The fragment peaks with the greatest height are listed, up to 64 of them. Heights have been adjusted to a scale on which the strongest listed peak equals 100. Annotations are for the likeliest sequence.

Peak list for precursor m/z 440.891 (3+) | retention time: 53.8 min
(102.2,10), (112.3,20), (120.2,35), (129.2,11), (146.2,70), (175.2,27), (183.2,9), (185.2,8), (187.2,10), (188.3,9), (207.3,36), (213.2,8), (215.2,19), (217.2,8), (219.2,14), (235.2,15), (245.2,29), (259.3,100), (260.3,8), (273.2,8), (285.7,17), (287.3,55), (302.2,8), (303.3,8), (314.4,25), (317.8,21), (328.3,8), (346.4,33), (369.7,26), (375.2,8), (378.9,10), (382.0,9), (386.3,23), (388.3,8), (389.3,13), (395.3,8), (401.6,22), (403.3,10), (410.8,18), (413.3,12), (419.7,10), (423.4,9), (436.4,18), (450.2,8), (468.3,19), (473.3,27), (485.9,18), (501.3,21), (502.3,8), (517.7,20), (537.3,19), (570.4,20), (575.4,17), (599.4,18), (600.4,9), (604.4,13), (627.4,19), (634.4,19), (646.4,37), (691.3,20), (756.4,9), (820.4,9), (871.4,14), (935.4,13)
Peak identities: 175.2 = y1; 303.3 = y2; 450.2 = y3; 537.3 = y4; 634.4 = y5; 317.8 = y5(2+); 691.3 = y6; 346.4 = y6(2+); 820.4 = y7; 410.8 = y7(2+); 935.4 = y8; 468.3 = y8(2+); 517.7 = y9(2+); 287.3 = b2; 386.3 = b3; 501.3 = b4; 871.4 = b8; 436.4 = b8(2+); 259.3 = a2; 473.3 = a4; 120.2 = Imm-F; 502.3 = b4 iso1
Best candidate: (+26)-IFVDEGPSM(ox)KR [0.80]
Precursor neutral mass: 1319.651 Da

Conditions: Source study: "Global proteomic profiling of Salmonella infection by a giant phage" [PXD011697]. Sample details: organism: Salmonella enterica serovar Typhimurium; material: cells; medium: M9CA medium with glucose. Proteins were subjected to digestion with trypsin. These spectra were measured on Orbitrap Fusion Lumos. The fragment scans are low resolution (about ±0.5 m/z).